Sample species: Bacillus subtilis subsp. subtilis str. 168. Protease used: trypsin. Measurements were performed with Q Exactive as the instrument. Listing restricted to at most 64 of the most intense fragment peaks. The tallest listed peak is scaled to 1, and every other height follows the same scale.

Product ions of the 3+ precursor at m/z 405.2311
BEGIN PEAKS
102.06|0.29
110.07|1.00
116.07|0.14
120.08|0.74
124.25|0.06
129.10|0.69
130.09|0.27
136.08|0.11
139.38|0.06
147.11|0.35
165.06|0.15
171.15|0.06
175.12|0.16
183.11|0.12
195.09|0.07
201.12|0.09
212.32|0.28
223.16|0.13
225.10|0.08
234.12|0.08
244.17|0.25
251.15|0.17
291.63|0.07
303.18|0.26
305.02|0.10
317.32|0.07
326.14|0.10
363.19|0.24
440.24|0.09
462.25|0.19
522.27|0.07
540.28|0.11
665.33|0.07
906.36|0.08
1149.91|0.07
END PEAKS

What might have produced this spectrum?
TSHITIVVSEK (firm, 99%)

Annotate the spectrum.
147.11 is y1, 363.19 is y3, 462.25 is y4, 326.14 is b3, 540.28 is b5, 129.10 is y1-H2O, 130.09 is y1-NH3, 522.27 is b5-H2O, 102.06 is imm(E), 110.07 is imm(H)

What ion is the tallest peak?
The annotation at m/z 110.07 is imm(H), which stands for the immonium ion of histidine.

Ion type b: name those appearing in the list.
b3 and b5.

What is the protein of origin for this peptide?
Large ribosomal subunit protein uL22 (rplV, P42060), residues 100 to 110.

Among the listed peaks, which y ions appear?
y1, y3 and y4.